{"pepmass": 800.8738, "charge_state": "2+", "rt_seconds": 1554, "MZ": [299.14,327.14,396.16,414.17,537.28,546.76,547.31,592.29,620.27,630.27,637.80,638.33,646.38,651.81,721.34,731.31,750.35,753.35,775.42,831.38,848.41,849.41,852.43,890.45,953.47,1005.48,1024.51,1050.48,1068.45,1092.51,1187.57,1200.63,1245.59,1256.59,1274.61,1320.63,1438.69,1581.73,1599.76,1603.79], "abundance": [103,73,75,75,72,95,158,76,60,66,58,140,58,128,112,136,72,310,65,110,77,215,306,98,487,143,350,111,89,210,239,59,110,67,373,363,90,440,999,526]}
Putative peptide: YYSYATVDTFNTR [0.99]
PTMs: none; Elemental formula: C73H101N17O24; Calculated mass: 1599.7205 Da; Matched intensity: 38%; Bond coverage: 8 of 12; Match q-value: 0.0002; Neutral mass: 1599.733 Da; Cleavage: one end was not made by the enzyme
Ion assignments:
| m/z | ion |
|---|---|
| 299.14 | a2+ |
| 396.16 | b3-H2O+ |
| 414.17 | b3+ |
| 537.28 | y4+ |
| 637.80 | y11++ |
| 638.33 | y5+ |
| 731.31 | b6-H2O+ |
| 753.35 | y6+ |
| 852.43 | y7+ |
| 953.47 | y8+ |
| 1024.51 | y9+ |
| 1187.57 | y10+ |
| 1256.59 | y11-H2O+ |
| 1274.61 | y11+ |

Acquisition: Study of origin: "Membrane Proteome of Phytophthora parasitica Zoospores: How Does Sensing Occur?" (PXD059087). The sample analysed here came from Phytophthora nicotianae. The sample: material: zoospore flagella membrane fraction; time: zoospore stage; medium: V8 liquid medium, then 2% water agar for 7 days, zoospores released in water; extract: membrane-enriched (Mem-PER), SDS-PAGE gel band in-gel tryptic digest. The protein sample was treated with trypsin for digestion. Spectrometer: timsTOF Pro.